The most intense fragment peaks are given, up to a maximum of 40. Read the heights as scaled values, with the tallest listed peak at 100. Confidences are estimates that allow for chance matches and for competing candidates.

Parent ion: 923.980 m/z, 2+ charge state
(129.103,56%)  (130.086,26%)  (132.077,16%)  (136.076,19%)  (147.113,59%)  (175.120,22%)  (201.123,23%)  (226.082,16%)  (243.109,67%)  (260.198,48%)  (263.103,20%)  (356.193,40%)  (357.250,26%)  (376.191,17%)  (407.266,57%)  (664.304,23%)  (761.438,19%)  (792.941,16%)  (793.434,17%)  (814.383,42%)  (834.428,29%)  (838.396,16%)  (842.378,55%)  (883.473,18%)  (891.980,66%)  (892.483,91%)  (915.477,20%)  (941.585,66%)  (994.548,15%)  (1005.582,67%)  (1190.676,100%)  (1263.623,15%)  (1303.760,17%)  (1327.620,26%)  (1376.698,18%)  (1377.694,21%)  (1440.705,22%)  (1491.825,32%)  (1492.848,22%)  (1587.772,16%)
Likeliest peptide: FDLSQNHPLGM(+15.99)AIFLK
Confidence in the match: highly likely
Mods: oxidation on M11; Theoretical neutral mass: 1845.9447 Da; Bond coverage: 7 of 15; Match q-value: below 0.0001; From protein: Fatty acid synthase (FASN, P49327); Residues: 1772-1787; Species: Homo sapiens; Precursor neutral mass: 1845.945 Da; Stretches of unproven order: F1-D2, S4-H7, P8-A12
Assigned peaks:
129.103 → y1-H2O+
130.086 → y1-NH3+
147.113 → y1+
260.198 → y2+
263.103 → b2+
376.191 → b3+
407.266 → y3+
664.304 → b12++
792.941 → y14++
814.383 → a7+
842.378 → b7+
891.980 → prec-CH4SO++
892.483 → prec-CH4SO++ isotope
915.477 → prec-NH3++
941.585 → y9-CH4SO+
1005.582 → y9+
1263.623 → b12-CH4SO+
1327.620 → b12+
1376.698 → b13-CH4SO+
1377.694 → b13-CH4SO+ isotope
1440.705 → b13+
1587.772 → b14+

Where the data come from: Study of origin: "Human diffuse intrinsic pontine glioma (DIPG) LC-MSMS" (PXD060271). Sample origin: Homo sapiens. Protease: trypsin. Data were collected with HCD fragmentation on Q Exactive HF.